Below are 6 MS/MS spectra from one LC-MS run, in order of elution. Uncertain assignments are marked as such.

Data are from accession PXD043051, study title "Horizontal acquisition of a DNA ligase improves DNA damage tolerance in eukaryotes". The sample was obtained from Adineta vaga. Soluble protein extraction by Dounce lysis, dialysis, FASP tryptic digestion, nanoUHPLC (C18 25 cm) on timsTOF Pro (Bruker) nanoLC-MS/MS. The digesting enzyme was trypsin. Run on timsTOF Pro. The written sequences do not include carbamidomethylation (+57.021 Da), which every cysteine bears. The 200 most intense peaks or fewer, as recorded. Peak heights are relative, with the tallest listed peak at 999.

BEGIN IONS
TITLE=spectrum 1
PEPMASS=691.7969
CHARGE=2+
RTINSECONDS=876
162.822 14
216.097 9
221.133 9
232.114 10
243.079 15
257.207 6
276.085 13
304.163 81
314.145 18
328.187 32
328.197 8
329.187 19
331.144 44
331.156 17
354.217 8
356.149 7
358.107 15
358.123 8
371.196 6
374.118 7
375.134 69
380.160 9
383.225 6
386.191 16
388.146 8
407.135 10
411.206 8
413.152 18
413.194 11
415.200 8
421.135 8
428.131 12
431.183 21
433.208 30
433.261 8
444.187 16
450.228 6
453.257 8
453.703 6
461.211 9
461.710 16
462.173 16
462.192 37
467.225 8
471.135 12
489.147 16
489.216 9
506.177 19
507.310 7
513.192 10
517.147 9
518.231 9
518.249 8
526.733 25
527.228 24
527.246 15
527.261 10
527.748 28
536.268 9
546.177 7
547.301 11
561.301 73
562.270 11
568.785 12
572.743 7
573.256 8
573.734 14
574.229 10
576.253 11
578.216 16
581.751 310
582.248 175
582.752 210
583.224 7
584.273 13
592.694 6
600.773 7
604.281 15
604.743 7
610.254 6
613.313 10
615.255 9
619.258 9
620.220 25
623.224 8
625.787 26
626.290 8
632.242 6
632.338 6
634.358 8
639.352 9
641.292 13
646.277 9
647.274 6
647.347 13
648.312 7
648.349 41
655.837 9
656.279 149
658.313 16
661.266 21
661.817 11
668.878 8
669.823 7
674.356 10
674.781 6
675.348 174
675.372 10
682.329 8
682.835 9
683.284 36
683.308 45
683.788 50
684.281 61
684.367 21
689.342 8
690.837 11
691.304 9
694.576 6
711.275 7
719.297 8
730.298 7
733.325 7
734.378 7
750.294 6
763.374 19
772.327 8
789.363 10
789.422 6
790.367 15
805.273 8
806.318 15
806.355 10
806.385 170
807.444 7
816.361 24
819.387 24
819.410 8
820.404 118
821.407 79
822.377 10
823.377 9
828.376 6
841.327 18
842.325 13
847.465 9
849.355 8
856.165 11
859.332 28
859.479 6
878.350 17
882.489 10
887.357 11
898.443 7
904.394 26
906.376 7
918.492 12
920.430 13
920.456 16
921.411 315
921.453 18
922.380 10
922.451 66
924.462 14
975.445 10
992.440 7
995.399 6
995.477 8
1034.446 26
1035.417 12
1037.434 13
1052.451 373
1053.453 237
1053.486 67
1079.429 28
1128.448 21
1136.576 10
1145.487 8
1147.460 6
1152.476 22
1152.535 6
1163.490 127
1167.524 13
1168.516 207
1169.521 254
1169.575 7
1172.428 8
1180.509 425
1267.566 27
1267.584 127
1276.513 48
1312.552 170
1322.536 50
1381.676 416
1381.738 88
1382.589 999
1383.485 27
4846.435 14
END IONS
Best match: AMQMDMNKEER [high, 99%]
Precursor neutral mass: 1381.579 Da
Interpreted peaks:
mz,ion
304.163,y2
331.144,b3
375.134,int(QMD)
415.200,y3-H2O
433.208,y3
461.211,y7 2+
462.192,b4
489.216,int(DMNK)
506.177,int(MQMD)
526.733,y8 2+
561.301,y4
581.751,y9-H2O 2+
582.248,y9-H2O 2+ iso1
582.752,y9-H2O 2+ iso2
604.743,b10 2+
656.279,y10 2+
658.313,y5-NH3
675.348,y5
683.284,precursor-NH3 2+
683.788,precursor-NH3 2+ iso1
789.363,y6-NH3
805.273,b7-NH3
806.385,y6
904.394,y7-NH3
921.411,y7
1034.446,y8-H2O
1035.417,y8-NH3
1052.451,y8
1053.453,y8 iso1
1079.429,b9
1163.490,y9-NH3
1180.509,y9
1382.589,precursor

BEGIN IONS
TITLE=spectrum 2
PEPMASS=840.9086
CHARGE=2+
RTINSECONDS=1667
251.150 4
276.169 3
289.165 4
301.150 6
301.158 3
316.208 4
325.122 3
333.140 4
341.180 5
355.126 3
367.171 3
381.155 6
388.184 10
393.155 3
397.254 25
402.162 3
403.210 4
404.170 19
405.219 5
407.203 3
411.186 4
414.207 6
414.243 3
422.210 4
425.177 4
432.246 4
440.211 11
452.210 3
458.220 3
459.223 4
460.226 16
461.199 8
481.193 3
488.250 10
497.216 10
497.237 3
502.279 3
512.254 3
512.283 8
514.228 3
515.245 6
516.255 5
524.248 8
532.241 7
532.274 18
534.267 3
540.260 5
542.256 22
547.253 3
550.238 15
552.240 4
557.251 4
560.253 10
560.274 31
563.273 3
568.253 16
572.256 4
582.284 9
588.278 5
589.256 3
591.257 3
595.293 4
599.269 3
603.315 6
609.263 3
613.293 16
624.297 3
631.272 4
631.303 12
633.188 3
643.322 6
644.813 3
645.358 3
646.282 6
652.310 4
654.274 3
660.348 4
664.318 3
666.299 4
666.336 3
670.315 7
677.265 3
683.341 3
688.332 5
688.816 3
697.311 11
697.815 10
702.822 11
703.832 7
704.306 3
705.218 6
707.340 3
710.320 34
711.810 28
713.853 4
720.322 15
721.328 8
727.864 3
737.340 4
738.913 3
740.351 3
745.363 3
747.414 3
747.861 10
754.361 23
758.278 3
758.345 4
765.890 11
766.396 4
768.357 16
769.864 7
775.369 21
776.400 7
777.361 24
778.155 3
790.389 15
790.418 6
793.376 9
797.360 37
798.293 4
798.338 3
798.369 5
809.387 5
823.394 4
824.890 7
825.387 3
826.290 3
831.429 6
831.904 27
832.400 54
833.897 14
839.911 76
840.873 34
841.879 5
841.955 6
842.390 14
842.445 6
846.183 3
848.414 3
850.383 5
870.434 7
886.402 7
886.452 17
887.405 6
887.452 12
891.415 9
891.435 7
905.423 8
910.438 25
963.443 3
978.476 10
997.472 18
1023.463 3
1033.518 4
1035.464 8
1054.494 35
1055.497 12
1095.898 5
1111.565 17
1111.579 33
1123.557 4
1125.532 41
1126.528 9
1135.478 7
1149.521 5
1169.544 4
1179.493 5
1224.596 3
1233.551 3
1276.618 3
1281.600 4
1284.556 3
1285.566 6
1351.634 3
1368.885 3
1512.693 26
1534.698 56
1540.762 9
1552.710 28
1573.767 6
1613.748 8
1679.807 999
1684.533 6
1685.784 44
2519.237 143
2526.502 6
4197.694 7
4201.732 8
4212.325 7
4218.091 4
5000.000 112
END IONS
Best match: KFDENKEFMDHIK [fairly high, 90%]
Precursor neutral mass: 1679.803 Da
Interpreted peaks:
mz,ion
276.169,b2
397.254,y3
460.226,y7 2+
512.283,y4
643.322,y5
790.389,y6
831.904,precursor-H2O 2+
832.400,precursor-NH3 2+
891.415,b7
1169.544,b9
1284.556,b10
1534.698,b12
1552.710,y12

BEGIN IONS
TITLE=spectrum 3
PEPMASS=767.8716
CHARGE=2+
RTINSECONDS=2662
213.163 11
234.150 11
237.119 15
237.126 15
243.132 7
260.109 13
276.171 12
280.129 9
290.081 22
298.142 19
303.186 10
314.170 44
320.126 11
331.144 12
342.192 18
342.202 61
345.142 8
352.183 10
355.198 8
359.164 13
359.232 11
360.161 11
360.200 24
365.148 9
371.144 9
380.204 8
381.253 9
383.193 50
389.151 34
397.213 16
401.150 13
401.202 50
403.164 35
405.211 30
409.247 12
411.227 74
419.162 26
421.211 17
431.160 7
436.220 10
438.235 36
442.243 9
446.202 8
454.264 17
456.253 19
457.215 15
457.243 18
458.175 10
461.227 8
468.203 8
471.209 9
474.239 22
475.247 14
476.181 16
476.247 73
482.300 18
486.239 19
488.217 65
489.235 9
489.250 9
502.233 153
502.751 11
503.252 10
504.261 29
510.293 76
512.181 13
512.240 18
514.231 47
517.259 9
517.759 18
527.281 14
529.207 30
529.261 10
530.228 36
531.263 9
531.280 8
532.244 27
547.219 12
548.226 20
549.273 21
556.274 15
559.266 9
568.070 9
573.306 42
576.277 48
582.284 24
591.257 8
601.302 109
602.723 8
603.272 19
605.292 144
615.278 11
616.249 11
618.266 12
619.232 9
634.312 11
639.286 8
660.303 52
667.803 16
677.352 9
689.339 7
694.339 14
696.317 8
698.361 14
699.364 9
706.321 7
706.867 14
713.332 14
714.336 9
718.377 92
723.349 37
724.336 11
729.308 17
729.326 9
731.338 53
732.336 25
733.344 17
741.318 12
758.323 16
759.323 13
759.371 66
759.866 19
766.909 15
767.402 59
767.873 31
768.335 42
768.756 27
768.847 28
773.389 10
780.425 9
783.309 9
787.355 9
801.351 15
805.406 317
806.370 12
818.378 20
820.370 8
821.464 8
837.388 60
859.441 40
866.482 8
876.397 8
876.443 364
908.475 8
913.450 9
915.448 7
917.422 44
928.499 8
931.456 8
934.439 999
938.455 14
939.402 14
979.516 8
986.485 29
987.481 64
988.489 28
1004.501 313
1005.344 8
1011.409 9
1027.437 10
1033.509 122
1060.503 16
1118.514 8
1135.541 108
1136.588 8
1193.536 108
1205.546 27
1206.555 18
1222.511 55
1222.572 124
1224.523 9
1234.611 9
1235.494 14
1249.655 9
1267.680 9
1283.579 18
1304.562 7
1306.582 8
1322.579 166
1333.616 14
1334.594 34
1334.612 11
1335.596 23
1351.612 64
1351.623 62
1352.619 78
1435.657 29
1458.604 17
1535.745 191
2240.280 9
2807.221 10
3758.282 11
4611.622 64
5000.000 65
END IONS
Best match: VIECVPNFSEGQR [high, 99%]
Precursor neutral mass: 1533.729 Da
Interpreted peaks:
mz,ion
213.163,b2
342.192,y3-H2O
342.202,b3
360.200,y3
389.151,int(ECV)
403.164,int(IEC)
446.202,int(PNFS)
474.239,a4
475.247,a4 iso1
489.235,y4
502.233,b4
517.259,y9 2+
573.306,a5
576.277,y5
601.302,b5
698.361,b6
699.364,b6 iso1
706.321,y6-NH3
723.349,y6
767.873,precursor 2+
820.370,y7-NH3
837.388,y7
917.422,y8-NH3
934.439,y8
1033.509,y9
1193.536,y10
1304.562,y11-H2O
1322.579,y11
1435.657,y12
Likely also present: ALESMQASLEAETR, charge 2, m/z 768.38; its peaks: b3 314.170, b4 401.202, y3 405.211, y4 476.247, b5 532.244, y5 605.292, b6 660.303, y6 718.377, b7 731.338, y7 805.406, b8 818.378, y8 876.443, b9 931.456, y9 1004.501, b10 1060.503, y10 1135.541, y11 1222.572, y12 1351.623

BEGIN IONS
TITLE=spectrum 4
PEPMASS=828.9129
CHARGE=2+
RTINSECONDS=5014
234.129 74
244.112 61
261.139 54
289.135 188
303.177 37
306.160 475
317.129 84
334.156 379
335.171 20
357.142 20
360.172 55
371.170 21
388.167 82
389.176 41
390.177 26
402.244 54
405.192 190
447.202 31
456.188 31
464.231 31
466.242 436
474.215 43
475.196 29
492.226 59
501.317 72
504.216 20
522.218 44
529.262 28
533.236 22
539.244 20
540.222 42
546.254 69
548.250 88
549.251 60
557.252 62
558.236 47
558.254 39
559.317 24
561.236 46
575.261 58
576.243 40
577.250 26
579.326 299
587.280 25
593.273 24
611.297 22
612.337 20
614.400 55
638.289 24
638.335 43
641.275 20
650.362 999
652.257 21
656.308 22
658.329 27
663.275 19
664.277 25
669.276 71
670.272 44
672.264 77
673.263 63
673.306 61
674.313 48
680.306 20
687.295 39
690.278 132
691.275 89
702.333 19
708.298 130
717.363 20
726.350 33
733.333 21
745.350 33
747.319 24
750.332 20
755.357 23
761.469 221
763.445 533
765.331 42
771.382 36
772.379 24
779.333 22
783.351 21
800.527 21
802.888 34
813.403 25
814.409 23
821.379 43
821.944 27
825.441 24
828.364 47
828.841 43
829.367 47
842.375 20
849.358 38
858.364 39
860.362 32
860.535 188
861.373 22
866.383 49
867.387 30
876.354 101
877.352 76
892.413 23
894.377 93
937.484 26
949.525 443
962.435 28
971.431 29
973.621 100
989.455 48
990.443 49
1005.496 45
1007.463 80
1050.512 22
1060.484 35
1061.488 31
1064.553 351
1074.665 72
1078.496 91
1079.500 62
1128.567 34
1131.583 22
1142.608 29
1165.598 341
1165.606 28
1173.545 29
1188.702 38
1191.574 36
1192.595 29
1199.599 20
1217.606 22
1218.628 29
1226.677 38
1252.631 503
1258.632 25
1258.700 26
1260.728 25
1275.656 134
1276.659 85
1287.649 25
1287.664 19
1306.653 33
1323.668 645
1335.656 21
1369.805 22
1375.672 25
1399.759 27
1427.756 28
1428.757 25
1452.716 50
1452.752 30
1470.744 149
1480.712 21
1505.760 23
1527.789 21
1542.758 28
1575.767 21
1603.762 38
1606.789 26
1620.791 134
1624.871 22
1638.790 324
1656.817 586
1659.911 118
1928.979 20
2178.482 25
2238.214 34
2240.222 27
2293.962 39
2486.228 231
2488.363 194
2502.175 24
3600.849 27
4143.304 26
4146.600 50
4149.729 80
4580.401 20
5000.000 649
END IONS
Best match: WFASTDWIAIYQR [high, 99%]
Precursor neutral mass: 1655.811 Da
Interpreted peaks:
mz,ion
303.177,y2
306.160,a2
334.156,b2
405.192,b3
464.231,a4
466.242,y3
474.215,b4-H2O
492.226,b4
575.261,b5-H2O
579.326,y4
593.273,b5
650.362,y5
680.306,a6
708.298,b6
763.445,y6
866.383,a7
867.387,a7 iso1
894.377,b7
949.525,y7
989.455,b8-H2O
1007.463,b8
1060.484,b9-H2O
1061.488,b9-H2O iso1
1064.553,y8
1078.496,b9
1079.500,b9 iso1
1165.598,y9
1191.574,b10
1252.631,y10
1306.653,y11-NH3
1323.668,y11
1452.716,y12-H2O
1470.744,y12
1656.817,precursor

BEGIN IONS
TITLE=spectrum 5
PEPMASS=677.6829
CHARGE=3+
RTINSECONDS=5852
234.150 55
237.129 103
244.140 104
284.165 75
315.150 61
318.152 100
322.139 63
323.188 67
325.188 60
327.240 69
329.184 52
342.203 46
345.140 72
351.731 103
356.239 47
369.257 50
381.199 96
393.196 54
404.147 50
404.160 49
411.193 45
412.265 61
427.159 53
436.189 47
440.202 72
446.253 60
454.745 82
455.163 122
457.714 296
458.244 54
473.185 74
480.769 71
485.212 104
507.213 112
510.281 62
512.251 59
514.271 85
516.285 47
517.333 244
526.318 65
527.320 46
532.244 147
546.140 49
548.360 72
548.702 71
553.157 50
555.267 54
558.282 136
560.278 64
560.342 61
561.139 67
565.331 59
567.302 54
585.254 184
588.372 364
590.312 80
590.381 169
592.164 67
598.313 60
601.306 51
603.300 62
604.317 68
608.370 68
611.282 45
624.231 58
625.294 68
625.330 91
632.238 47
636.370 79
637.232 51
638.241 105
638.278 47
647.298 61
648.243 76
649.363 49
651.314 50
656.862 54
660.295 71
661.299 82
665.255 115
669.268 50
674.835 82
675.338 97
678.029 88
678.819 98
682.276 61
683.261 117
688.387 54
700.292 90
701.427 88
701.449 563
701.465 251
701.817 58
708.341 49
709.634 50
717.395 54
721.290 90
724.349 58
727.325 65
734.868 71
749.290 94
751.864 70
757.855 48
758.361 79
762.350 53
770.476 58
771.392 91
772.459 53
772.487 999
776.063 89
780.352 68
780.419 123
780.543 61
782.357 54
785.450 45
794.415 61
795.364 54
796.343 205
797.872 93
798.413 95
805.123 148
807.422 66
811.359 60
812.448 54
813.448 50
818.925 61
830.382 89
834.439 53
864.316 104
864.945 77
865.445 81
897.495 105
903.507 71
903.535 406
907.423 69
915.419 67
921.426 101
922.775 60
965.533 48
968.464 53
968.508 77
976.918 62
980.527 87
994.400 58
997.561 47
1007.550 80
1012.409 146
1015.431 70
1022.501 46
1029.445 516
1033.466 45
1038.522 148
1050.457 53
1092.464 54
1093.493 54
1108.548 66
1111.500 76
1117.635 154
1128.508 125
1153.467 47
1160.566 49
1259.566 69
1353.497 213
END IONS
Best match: NGNGELDITDVMALAAIVSK [low, 45%]; alternatively NGNGELDLTDVMALAAIVSK [low, 45%]
Precursor neutral mass: 2030.027 Da
Interpreted peaks, taking the likeliest candidate:
mz,ion
342.203,int(LDI)
517.333,y5
585.254,b6
588.372,y6
682.276,b7-H2O
683.261,b7-NH3
700.292,b7
701.449,y7
772.487,y8
795.364,b8-H2O
796.343,b8-NH3
864.945,y17-NH3 2+
865.445,y17-NH3 2+ iso1
903.535,y9
1012.409,b10-NH3
1029.445,b10
1111.500,b11-NH3
1117.635,y11
1128.508,b11
1259.566,b12

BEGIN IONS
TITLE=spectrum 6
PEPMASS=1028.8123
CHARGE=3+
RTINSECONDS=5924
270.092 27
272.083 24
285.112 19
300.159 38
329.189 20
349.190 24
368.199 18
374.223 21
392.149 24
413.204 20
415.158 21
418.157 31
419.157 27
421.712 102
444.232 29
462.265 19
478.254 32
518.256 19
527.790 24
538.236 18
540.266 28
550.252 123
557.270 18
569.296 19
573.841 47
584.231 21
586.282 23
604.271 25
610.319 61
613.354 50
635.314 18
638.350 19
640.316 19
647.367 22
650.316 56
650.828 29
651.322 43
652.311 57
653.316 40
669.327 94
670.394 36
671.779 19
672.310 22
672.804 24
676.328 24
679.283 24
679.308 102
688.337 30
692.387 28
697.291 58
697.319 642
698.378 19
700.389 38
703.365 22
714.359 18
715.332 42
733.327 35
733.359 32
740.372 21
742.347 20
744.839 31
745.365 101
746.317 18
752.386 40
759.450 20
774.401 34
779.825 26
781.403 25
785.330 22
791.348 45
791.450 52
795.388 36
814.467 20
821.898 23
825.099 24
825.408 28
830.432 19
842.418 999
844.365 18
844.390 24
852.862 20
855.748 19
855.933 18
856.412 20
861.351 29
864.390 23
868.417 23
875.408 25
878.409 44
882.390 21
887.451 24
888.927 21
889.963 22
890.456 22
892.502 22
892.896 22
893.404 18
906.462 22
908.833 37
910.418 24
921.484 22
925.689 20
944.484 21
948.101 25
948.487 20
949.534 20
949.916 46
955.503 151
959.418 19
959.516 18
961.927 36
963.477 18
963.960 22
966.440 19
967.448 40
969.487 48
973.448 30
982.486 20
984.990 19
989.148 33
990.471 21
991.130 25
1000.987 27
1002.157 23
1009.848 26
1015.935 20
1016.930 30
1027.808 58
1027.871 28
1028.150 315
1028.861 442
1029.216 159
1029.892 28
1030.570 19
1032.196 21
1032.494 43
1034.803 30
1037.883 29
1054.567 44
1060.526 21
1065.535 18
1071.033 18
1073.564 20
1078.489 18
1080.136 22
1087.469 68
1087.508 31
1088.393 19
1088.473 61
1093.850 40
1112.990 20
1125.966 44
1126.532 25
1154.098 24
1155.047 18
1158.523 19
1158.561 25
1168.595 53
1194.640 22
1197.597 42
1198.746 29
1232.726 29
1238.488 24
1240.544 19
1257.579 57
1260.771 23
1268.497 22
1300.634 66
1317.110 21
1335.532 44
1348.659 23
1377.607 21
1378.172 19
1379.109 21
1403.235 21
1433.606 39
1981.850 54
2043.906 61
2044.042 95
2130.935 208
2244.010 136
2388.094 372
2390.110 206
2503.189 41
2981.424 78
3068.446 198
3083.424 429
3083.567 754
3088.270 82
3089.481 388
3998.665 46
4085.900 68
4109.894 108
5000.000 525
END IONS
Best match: SDSLFFPPMTTSMDNLMDVIPGPMSPTR [fairly high, 90%]
Precursor neutral mass: 3083.415 Da
Interpreted peaks:
mz,ion
272.083,b3-H2O
413.204,y8-NH3 2+
421.712,y8 2+
478.254,y9 2+
527.790,y10 2+
550.252,b5
650.828,y12 2+
669.327,a6
679.308,b6-H2O
688.337,y6
697.319,b6
745.365,y7
821.898,y15 2+
842.418,y8
878.409,y16-H2O 2+
955.503,y9
1054.567,y10
1300.634,y12
2388.094,y22